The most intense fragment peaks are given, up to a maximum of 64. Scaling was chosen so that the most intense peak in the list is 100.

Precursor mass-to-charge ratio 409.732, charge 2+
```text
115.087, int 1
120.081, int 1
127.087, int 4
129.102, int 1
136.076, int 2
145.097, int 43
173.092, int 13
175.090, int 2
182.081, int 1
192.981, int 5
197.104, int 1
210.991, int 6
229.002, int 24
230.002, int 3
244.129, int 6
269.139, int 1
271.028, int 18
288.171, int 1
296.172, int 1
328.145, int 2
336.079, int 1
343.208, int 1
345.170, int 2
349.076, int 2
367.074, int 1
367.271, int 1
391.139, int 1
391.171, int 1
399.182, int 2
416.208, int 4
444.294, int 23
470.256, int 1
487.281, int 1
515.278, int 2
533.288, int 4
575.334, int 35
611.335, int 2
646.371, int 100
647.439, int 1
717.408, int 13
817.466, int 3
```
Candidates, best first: {"TAAMGRVL": "very high, 98%"}
Modifications: none | Calculated monoisotopic mass: 817.4480 Da | Intensity explained: 71% | Species: Homo sapiens | Observed mass: 817.449 Da
Peak assignments:
- 145.097: a2
- 173.092: b2
- 244.129: b3
- 288.171: y5++
- 345.170: MGR internal
- 416.208: AMGR internal
- 444.294: y4
- 575.334: y5
- 646.371: y6
- 717.408: y7

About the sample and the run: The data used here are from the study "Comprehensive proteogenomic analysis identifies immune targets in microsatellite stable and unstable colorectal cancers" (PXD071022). organism=Homo sapiens. Sample details: material: primary tumor tissue (colon); clinical group: colorectal signet ring cell carcinoma; extract: HLA class I peptides (W6/32 immunoprecipitation). No protease step here; the peptides were measured undigested. Note that the instrument was Orbitrap Ascend.